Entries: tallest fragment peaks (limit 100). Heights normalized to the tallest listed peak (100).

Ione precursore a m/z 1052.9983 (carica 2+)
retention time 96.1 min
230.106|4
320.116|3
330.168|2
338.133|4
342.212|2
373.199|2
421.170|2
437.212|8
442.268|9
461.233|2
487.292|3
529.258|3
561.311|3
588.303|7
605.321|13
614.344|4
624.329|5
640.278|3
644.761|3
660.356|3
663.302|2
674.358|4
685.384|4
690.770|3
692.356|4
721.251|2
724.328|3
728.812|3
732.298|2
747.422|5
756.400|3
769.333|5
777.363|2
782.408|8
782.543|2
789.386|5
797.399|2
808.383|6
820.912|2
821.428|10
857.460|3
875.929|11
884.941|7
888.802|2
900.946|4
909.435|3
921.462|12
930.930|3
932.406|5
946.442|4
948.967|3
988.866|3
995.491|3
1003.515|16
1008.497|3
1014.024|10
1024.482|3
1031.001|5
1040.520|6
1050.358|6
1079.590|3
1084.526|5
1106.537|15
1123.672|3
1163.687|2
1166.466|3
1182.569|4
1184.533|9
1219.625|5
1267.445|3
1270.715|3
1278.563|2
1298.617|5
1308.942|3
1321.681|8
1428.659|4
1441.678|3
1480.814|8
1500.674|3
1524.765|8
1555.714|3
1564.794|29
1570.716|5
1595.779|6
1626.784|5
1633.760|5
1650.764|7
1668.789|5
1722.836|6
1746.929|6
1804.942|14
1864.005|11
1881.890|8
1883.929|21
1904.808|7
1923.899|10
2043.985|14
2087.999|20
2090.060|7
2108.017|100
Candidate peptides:
1. TQIVYSDDVYKENLVDGF	confident
Chemical formula: C95H141N21O33; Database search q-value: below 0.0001; Measured neutral mass: 2103.982 Da; Stretches of unproven order: T1-V4, D8-V9, K11-E12, D16-F18
Fragment assignments: 338.133 (y3) | 921.462 (y8) | 1084.526 (y9) | 1298.617 (y11) | 1500.674 (y13) | 442.268 (b4) | 605.321 (b5) | 692.356 (b6) | 1184.533 (b10) | 1441.678 (b12) | 1555.714 (b13) | 1668.789 (b14) | 320.116 (y3-H2O) | 588.303 (b5-NH3) | 674.358 (b6-H2O) | 1650.764 (b14-H2O) | 875.929 (b15-NH3++)

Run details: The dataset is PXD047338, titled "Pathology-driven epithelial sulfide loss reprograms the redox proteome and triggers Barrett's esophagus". Biological source: Homo sapiens. Sample details: material: esophageal biopsy. enzyme=trypsin. Mass spectrometer: timsTOF Pro 2.